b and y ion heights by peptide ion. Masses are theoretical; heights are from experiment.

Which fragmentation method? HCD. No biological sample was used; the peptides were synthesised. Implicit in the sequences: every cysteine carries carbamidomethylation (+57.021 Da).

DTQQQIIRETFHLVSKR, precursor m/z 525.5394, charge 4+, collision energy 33
<peaks>
175.119;33 [y1]
217.082;32 [b2]
301.703;11 [y5²⁺]
345.140;3 [b3]
370.232;27 [y6²⁺]
390.246;26 [y3]
424.911;16 [y10³⁺]
443.767;7 [y7²⁺]
462.605;33 [y11³⁺]
489.314;69 [y4]
494.290;6 [y8²⁺]
500.300;29 [y12³⁺]
542.986;66 [y13³⁺]
558.812;4 [y9²⁺]
585.672;100 [y14³⁺]
602.398;50 [y5]
628.359;83 [y15³⁺]
636.862;9 [y10²⁺]
662.041;6 [y16³⁺]
693.404;16 [y11²⁺]
739.457;12 [y6]
749.946;12 [y12²⁺]
813.976;24 [y13²⁺]
</peaks>

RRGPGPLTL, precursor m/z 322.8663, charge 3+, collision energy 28
<peaks>
132.102;64 [y1]
185.619;3 [b3²⁺]
233.150;16 [y2]
262.656;87 [b5²⁺]
311.183;57 [b6²⁺]
367.725;100 [b7²⁺]
418.248;36 [b8²⁺]
524.305;3 [b5]
621.358;8 [b6]
734.442;5 [b7]
</peaks>

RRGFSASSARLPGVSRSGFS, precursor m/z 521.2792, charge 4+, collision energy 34
<peaks>
106.050;63 [y1]
157.108;9 [b2²⁺]
185.619;7 [b3²⁺]
253.118;8 [y2]
259.153;5 [b4²⁺]
302.669;15 [b5²⁺]
338.188;8 [b6²⁺]
359.528;100 [b10³⁺]
381.704;6 [b7²⁺]
397.223;12 [b11³⁺]
425.220;19 [b8²⁺]
447.227;44 [y9²⁺]
448.581;9 [b13³⁺]
460.738;23 [b9²⁺]
481.604;11 [b14³⁺]
510.615;12 [b15³⁺]
604.331;13 [b5]
610.666;11 [b18³⁺]
617.339;21 [y12²⁺]
640.305;27 [y6]
660.855;48 [y13²⁺]
704.371;82 [y14²⁺]
739.889;33 [y15²⁺]
783.405;23 [y16²⁺]
796.395;36 [y8]
856.939;6 [y17²⁺]
893.448;67 [y9]
1006.532;10 [y10]
</peaks>

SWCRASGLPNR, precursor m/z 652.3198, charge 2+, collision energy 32
<peaks>
175.119;62 [y1]
274.119;21 [b2]
386.215;29 [y3]
403.174;4 [b7²⁺]
434.149;4 [b3]
435.749;5 [y8²⁺]
499.299;4 [y4]
515.764;8 [y9²⁺]
556.320;15 [y5]
590.250;10 [b4]
643.352;100 [y6]
714.389;53 [y7]
748.320;4 [b6]
805.341;14 [b7]
918.425;65 [b8]
1129.521;23 [b10]
</peaks>

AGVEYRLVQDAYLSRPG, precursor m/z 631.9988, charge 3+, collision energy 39
<peaks>
129.066;14 [b2]
173.092;60 [y2]
228.134;24 [b3]
265.158;1 [y5²⁺]
329.193;14 [y3]
338.674;4 [b6²⁺]
357.177;6 [b4]
416.225;87 [y4]
529.309;100 [y5]
566.293;1 [b10²⁺]
676.341;30 [b6]
687.878;9 [y12²⁺]
692.373;81 [y6]
739.886;2 [b13²⁺]
763.410;59 [y7]
769.410;39 [y13²⁺]
789.425;31 [b7]
833.931;40 [y14²⁺]
878.437;39 [y8]
883.465;7 [y15²⁺]
888.494;21 [b8]
911.976;15 [y16²⁺]
1006.495;19 [y9]
1016.552;3 [b9]
1105.564;7 [y10]
1131.579;31 [b10]
1202.616;9 [b11]
1218.648;6 [y11]
1365.680;1 [b12]
</peaks>

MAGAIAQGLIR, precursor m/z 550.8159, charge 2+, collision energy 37
<peaks>
175.119;33 [y1]
203.085;27 [b2]
260.106;52 [b3]
288.203;6 [y2]
331.143;20 [b4]
401.287;2 [y3]
444.228;6 [b5]
458.309;19 [y4]
586.367;25 [y5]
657.404;100 [y6]
770.488;50 [y7]
841.525;11 [y8]
898.547;71 [y9]
969.584;28 [y10]
</peaks>

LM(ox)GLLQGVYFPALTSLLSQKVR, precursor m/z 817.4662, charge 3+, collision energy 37
<peaks>
175.119;15 [y1]
261.127;30 [b2]
274.187;5 [y2]
318.148;63 [b3]
516.314;12 [y9²⁺]
530.341;8 [y4]
608.375;7 [y11²⁺]
617.373;35 [y5]
656.901;24 [y12²⁺]
729.396;5 [b7]
730.457;36 [y6]
811.967;5 [y14²⁺]
828.465;11 [b8]
843.541;15 [y7]
930.573;34 [y8]
1031.621;48 [y9]
1144.705;22 [y10]
1215.742;16 [y11]
1312.795;100 [y12]
1459.863;17 [y13]
1622.927;14 [y14]
1779.016;5 [y16]
</peaks>

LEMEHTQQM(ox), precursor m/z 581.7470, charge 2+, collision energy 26
<peaks>
166.053;71 [y1]
243.134;81 [b2]
294.112;23 [y2]
422.170;3 [y3]
460.684;8 [y7²⁺]
499.224;9 [b8²⁺]
523.218;6 [y4]
525.205;5 [y8²⁺]
640.276;10 [b5]
660.277;11 [y5]
741.324;9 [b6]
789.320;14 [y6]
869.382;42 [b7]
920.360;100 [y7]
997.441;62 [b8]
1049.403;24 [y8]
</peaks>

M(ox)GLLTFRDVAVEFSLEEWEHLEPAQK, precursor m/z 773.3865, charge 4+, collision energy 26
<peaks>
147.113;13 [y1]
205.064;30 [b2]
318.148;65 [b3]
431.232;13 [b4]
443.261;58 [y4]
475.742;12 [b8²⁺]
525.276;33 [b9²⁺]
560.795;52 [b10²⁺]
581.618;12 [y14³⁺]
610.329;15 [b11²⁺]
633.809;17 [y10²⁺]
674.850;17 [b12²⁺]
698.331;17 [y11²⁺]
754.873;47 [y12²⁺]
798.389;87 [y13²⁺]
822.447;12 [y7]
871.923;100 [y14²⁺]
887.438;73 [y22³⁺]
936.444;81 [y15²⁺]
981.834;28 [y25³⁺]
985.978;42 [y16²⁺]
1021.497;32 [y17²⁺]
1120.582;46 [b10]
</peaks>

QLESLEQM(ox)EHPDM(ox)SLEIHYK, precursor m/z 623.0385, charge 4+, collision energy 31
<peaks>
147.113;30 [y1]
242.150;31 [b2]
310.176;62 [y2]
447.235;67 [y3]
560.319;80 [y4]
624.800;36 [y10²⁺]
640.282;10 [y15³⁺]
689.362;100 [y5]
693.330;11 [y11²⁺]
757.851;17 [y12²⁺]
802.446;33 [y6]
831.369;76 [y13²⁺]
889.478;28 [y7]
895.398;66 [y14²⁺]
959.919;87 [y15²⁺]
1016.461;11 [y16²⁺]
1059.977;16 [y17²⁺]
1248.593;48 [y10]
</peaks>